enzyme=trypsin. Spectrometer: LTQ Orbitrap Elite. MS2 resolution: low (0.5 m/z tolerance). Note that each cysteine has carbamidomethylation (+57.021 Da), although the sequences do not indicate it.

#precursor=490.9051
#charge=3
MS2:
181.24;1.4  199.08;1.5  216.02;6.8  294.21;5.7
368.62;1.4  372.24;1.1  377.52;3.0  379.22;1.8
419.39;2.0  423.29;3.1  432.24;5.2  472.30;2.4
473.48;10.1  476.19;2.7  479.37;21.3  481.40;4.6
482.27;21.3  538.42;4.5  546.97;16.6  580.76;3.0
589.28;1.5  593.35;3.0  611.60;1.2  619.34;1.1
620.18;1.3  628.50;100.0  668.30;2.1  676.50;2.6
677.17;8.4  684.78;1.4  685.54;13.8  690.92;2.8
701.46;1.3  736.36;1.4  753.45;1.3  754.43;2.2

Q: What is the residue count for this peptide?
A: The peptide is 11 residues long.

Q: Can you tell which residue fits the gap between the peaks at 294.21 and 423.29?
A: Delta = 129.08; match: glutamate (E) (residue mass 129.04).

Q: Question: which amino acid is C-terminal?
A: Arginine, i.e. R.

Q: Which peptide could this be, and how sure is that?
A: TNYNDR(+6)YDEIR(+6)
Est. probability: 0.99

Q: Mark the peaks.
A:
216.02,b2
294.21,y2
379.22,b3
423.29,y3
432.24,y6++
476.19,b4-NH3
546.97,y8++
628.50,y9++
676.50,y10-H2O++
685.54,y10++

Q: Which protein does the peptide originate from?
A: Large ribosomal subunit protein eL8 (RPL7A, P62424), residues 224 to 234.

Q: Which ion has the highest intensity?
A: m/z 628.50 is due to y9++, that is, the last 9 residues (YNDRYDEIR), charge 2+.